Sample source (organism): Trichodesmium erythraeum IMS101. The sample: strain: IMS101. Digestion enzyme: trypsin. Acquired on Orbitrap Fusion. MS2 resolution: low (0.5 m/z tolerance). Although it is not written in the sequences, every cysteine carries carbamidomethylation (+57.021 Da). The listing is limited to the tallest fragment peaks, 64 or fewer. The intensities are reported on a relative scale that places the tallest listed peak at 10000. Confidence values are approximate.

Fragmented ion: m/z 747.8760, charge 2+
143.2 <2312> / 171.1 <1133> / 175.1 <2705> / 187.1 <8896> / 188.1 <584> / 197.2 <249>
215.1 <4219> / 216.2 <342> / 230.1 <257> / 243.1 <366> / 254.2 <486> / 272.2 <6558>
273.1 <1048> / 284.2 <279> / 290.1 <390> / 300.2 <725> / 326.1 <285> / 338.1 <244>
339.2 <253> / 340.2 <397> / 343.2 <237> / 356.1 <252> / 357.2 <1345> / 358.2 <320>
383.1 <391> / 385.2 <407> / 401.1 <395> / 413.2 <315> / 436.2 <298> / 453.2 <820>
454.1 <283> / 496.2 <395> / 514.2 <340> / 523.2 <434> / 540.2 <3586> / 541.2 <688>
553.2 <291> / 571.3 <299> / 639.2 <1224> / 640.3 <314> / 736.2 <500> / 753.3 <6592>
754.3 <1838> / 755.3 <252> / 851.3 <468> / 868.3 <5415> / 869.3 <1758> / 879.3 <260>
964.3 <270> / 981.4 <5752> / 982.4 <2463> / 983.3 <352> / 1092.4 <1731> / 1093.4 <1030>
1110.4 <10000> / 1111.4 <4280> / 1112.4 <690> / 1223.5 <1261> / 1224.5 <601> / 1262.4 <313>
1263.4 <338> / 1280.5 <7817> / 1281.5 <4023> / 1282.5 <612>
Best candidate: TLGIELDNVSYDR (99%)
Measured neutral mass: 1493.737 Da
Residues the ladder does not order: T1-L2
Peaks accounted for:
mz,ion
175.1,y1
187.1,a2
197.2,b2-H2O
215.1,b2
254.2,b3-H2O
272.2,b3
290.1,y2
357.2,a4
385.2,b4
436.2,y3-NH3
453.2,y3
454.1,y3 iso1
496.2,b5-H2O
514.2,b5
523.2,y4-NH3
540.2,y4
541.2,y4 iso1
639.2,y5
640.3,y5 iso1
736.2,y6-NH3
753.3,y6
754.3,y6 iso1
851.3,y7-NH3
868.3,y7
869.3,y7 iso1
964.3,y8-NH3
981.4,y8
982.4,y8 iso1
1092.4,y9-H2O
1110.4,y9
1111.4,y9 iso1
1223.5,y10
1224.5,y10 iso1
1263.4,y11-NH3
1280.5,y11
1281.5,y11 iso1